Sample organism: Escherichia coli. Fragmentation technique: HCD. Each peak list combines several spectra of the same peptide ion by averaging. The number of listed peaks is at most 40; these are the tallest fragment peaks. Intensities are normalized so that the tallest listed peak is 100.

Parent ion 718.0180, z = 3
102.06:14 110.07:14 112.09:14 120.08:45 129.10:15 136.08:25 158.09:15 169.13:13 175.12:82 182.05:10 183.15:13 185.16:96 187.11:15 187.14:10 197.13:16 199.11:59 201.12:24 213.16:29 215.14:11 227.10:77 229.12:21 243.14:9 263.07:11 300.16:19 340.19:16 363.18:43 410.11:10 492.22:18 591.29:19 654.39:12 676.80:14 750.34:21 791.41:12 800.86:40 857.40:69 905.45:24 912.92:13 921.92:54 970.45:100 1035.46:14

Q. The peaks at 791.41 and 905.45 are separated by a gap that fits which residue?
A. Subtraction gives 114.04, which matches the residue mass of asparagine (N) (114.04).

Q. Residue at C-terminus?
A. Arginine [R].

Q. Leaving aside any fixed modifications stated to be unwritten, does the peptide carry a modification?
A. Yes. Mods: a sodium ion in place of a proton on D10.

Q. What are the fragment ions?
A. 175.12 = y1, 363.18 = y3, 492.22 = y4, 591.29 = y5, 791.41 = y7, 905.45 = y8, 676.80 = y11++, 750.34 = y12++, 800.86 = y13++, 857.40 = y14++, 921.92 = y15++, 970.45 = y16++, 213.16 = b2, 158.09 = y1-NH3, 912.92 = y15-H2O++, 185.16 = a2, 169.13 = int(VP-CO), 187.14 = int(LT-CO), 197.13 = int(VP), 199.11 = int(PE-CO), 201.12 = int(SL), 215.14 = int(LT), 227.10 = int(PE), 229.12 = int(VE), 243.14 = int(EL), 340.19 = int(PEL), 102.06 = E immonium, 112.09 = R-NH3 immonium, 120.08 = F immonium, 136.08 = Y immonium

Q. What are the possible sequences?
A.
1) IVPELTFFYDNSLVEGMR and a sodium ion in place of a proton (+21.982 Da), position not fixed by the fragments [99%]

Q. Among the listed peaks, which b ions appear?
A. b2.

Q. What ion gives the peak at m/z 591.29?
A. The peak at m/z 591.29 comes from y5, that is, the last 5 residues (VEGMR), charge 1+.